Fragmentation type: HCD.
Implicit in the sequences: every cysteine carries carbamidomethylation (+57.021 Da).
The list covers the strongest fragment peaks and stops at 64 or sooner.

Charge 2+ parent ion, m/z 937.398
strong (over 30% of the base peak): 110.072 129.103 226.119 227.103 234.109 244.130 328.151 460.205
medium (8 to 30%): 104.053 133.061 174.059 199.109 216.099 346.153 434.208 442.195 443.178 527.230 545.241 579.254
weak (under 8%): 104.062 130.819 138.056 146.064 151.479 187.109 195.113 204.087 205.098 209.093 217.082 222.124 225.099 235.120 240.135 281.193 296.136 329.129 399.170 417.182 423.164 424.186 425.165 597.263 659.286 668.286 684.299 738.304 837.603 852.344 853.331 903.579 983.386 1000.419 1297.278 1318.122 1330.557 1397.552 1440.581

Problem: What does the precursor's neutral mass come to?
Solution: 1872.781 Da, i.e. (m/z − 1.00728) × 2.

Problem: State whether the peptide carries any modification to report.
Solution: Yes, it bears acetylation on the N-terminus.

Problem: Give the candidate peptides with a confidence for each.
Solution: [+42.0106]-MDKQNSQMNASHPETN
Confidence: 99%

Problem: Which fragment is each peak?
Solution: immonium M 104.053 | immonium H 110.072 | y1 133.061 | a1 146.064 | b1 174.059 | internal PE-CO 199.109 | internal PE-H2O 209.093 | y2-H2O 216.099 | y2-NH3 217.082 | internal SH 225.099 | internal PE 227.103 | y2 234.109 | internal HP 235.120 | internal DK 244.130 | internal ASH 296.136 | internal PET 328.151 | b3-H2O 399.170 | b3 417.182 | y4-H2O 442.195 | y4-NH3 443.178 | y4 460.205 | b4-H2O 527.230 | b4 545.241 | y5-H2O 579.254 | y5 597.263 | b5 659.286 | y6 684.299 | y7-NH3 738.304 | y8-NH3 852.344 | y9-NH3 983.386 | y9 1000.419 | b12-NH3 1397.552 | y13-NH3 1440.581